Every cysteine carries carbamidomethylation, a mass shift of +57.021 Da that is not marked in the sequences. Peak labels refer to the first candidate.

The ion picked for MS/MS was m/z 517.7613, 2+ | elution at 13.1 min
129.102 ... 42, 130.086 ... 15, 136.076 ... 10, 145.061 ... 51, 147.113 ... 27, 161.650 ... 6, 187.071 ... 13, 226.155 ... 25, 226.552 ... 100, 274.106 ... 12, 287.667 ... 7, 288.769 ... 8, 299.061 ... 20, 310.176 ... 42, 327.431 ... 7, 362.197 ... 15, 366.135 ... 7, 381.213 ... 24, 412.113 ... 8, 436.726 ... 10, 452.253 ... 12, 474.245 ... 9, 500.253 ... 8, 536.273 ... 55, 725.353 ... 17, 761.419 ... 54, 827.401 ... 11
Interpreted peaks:
- y4, 536.273
- y6, 761.419
- b2, 145.061
- y2, 310.176
- y1-H2O, 129.102
- y1, 147.113
- internal PK, 226.155
- y6 2+, 381.213
- b7, 725.353
- y1-NH3, 130.086
- internal GE, 187.071
- internal EPKP, 452.253
- b3, 274.106
- y7-H2O 2+, 436.726
- imm(Y), 136.076
- y8 2+, 474.245
Peptide call: SGEPKPEYK
Assignment confidence: 99%
Modified residues: none | Formula: C46H71N11O16 | Precursor mass error: +0.0 ppm | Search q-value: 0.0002 | Source protein: Peptide/nickel transport system substrate-binding protein (SAMN02745226_00706, A0A1M7SBG3) | Species: Fervidobacterium gondwanense | Precursor neutral mass: 1033.508 Da

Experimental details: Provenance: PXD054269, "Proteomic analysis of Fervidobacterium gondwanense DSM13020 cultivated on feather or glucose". The material is from Fervidobacterium gondwanense DSM 13020. Sample details: strain: DSM 13020; genome: CP126501. Digest: trypsin. The spectra were recorded on Orbitrap Exploris 480.